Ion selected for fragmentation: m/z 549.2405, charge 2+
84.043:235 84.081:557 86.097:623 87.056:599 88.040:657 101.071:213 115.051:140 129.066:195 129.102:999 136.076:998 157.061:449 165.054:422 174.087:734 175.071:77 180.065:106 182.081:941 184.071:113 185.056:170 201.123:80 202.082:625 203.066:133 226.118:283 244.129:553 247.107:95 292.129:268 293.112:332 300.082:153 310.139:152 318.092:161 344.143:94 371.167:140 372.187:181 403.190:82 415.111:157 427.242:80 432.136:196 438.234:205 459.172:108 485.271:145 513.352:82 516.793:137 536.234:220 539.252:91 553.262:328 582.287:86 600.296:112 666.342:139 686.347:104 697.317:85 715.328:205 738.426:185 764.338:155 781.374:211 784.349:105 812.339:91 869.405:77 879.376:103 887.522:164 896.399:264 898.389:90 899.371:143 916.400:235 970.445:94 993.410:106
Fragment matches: imm Q-NH3 (84.043) | imm K-NH3 (84.081) | imm L/I (86.097) | a1 (87.056) | imm D (88.040) | imm Q (101.071) | imm Y (136.076) | a2 (174.087) | int SD-CO (175.071) | y1 (182.081) | b2-H2O (184.071) | b2-NH3 (185.056) | b2 (202.082) | int SD (203.066) | int DK (244.129) | y2-H2O (292.129) | y2-NH3 (293.112) | b3-NH3 (300.082) | y2 (310.139) | int SDD (318.092) | int DDI (344.143) | int DKQ (372.187) | b4-NH3 (415.111) | b4 (432.136) | y3 (438.234) | int DDID (459.172) | int IDKQ (485.271) | y4-NH3 (536.234) | y4 (553.262) | y5 (666.342) | y6-NH3 (764.338) | y6 (781.374) | y7-NH3 (879.376) | y7 (896.399) | b8-H2O (898.389) | b8-NH3 (899.371) | b8 (916.400)
Candidate peptides:
- NSDDIDKQY [0.99]
Elemental formula: C45H68N12O20
Error: -0.8 ppm
Bonds covered: 7 of 8
From protein: Kelch-like protein 11 (KLHL11, Q9NVR0)
Residues: 619-627
Organism: Homo sapiens
Precursor neutral mass: 1096.466 Da
Order not fixed by the main ion series: N1-S2

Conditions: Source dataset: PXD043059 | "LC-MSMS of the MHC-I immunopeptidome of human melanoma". Species: Homo sapiens. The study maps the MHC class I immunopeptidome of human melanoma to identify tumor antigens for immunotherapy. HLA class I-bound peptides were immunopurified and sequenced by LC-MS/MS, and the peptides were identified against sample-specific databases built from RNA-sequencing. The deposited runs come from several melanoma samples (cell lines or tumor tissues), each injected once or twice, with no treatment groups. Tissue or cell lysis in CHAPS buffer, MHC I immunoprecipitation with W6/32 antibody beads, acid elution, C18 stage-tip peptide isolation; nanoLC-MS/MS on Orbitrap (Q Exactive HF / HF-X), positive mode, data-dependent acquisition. The sample: extract: MHC class I immunoprecipitated peptides. No protease digestion was performed before the peptides were measured.